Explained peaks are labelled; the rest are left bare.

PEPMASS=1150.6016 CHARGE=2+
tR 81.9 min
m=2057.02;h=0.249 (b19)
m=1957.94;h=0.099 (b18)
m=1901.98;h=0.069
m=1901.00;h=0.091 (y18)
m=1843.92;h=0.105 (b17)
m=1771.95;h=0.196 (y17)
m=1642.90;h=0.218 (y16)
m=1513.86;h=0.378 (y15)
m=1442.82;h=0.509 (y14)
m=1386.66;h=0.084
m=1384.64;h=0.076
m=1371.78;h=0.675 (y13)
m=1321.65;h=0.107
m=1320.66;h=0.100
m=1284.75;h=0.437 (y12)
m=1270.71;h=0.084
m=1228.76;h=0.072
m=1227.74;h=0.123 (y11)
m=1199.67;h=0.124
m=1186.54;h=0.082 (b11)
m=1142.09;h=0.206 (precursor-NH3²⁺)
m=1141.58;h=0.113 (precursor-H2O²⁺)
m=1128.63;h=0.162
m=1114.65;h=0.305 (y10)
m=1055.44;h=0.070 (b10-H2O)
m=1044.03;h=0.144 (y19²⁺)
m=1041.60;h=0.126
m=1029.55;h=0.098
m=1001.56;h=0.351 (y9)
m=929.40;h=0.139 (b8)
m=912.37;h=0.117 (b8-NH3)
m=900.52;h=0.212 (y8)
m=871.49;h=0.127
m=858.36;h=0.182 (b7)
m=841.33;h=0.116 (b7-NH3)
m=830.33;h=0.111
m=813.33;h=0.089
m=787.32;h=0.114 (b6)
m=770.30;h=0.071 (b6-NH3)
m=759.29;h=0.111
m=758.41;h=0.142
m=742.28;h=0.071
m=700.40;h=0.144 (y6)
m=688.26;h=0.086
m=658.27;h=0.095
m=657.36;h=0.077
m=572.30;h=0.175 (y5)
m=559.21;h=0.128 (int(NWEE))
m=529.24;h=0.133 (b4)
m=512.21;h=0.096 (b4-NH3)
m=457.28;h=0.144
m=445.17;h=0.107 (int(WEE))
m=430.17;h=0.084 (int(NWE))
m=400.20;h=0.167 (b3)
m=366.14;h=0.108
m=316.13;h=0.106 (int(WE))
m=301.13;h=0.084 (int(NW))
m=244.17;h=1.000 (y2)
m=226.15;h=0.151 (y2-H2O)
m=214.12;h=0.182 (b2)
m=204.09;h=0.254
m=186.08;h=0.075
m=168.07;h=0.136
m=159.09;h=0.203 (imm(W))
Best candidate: VNWEEEAASGLLTSLKDNVPK (90%)
Theoretical neutral mass: 2299.1696 Da
Mass error: +8.3 ppm
Explained intensity: 75%
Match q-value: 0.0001
Species: Homo sapiens
Neutral mass: 2299.189 Da

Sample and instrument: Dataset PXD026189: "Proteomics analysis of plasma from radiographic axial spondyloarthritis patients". Sample species: Homo sapiens. Sample details: material: depleted plasma; time: baseline; treatment: none (pre-treatment); clinical group: axial spondyloarthritis, responder. Protease for the digest: trypsin. Data acquired on Q Exactive HF.